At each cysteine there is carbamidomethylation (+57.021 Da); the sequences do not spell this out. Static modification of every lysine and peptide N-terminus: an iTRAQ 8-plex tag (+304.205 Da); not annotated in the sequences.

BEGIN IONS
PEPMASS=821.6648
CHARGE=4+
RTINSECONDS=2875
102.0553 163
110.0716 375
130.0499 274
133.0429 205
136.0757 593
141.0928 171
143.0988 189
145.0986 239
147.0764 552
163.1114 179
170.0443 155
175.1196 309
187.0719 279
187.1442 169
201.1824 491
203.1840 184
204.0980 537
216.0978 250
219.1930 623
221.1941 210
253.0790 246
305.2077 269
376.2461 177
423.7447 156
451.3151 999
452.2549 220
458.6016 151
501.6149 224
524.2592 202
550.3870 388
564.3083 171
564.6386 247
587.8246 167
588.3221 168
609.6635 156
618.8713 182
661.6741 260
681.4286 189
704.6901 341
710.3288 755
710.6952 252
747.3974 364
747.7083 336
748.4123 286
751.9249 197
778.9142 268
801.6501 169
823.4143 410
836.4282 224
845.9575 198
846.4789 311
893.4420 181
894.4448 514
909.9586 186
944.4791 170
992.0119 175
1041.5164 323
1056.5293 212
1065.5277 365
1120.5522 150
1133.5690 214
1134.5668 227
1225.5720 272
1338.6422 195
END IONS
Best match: IEDRDQIPIGDDFSVTITATNTSSEVR [good]
PTMs: only the fixed ones | Elemental formula: C132[13C]7H227N38[15N]O52 | Error: -6.7 ppm | Matched intensity: 13% | Bonds covered: 7 of 26 | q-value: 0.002 | From protein: protein-glutamine gamma-glutamyltransferase (A8QL63) | Precursor neutral mass: 3282.630 Da | Order not fixed by the main ion series: I1-I7, P8-D11, S14-I17, T18-A19, T20-V26
Matched peaks: {"175.1196": "y1+", "893.4420": "y8+", "1065.5277": "y10+", "587.8246": "b7++", "778.9142": "b11++", "836.4282": "b12++", "909.9586": "b13++", "524.2592": "y10-H2O++", "944.4791": "b14-H2O++", "102.0553": "immonium E", "588.3221": "b7++ iso1"}

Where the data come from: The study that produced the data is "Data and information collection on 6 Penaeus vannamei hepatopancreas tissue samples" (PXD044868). The specimen is from Penaeus vannamei. The sample: material: hepatopancreas; treatment: white spot syndrome virus infection; time: 12 h post infection. Digest: trypsin. Spectrometer: Q Exactive HF.